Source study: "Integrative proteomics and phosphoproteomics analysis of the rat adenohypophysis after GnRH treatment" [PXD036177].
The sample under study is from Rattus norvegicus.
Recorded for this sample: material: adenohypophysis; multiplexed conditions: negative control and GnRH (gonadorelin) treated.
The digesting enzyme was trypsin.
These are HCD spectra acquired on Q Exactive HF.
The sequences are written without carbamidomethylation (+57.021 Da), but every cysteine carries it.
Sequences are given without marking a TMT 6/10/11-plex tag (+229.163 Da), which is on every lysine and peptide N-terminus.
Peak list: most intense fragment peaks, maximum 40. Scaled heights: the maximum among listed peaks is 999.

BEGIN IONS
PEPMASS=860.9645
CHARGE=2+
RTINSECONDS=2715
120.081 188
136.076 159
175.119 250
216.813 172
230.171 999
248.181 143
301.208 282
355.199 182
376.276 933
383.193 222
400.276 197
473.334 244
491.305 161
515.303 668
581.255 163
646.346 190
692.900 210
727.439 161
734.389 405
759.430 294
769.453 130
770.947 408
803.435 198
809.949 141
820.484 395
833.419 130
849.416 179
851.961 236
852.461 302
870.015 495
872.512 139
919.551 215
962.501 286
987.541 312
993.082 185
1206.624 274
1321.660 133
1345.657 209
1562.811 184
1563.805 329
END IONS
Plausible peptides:
1) AVDMLLDNEDK 99%
Elemental formula: C68[13C]8H127N15[15N]2O25S; Mass error: +1.5 ppm; Share of listed intensity explained: 56%; Backbone bonds with an ion: 9 of 10; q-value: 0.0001
Ion assignments:
230.171: whole tag
376.276: y1
515.303: b3
734.389: y4
987.541: b7
852.461: p-H2O^2+ isotope
759.430: b5
962.501: y6
301.208: b1
1206.624: y8
851.961: p-H2O^2+
1345.657: b10
400.276: b2
646.346: b4
849.416: y5
491.305: y2
872.512: b6
1321.660: y9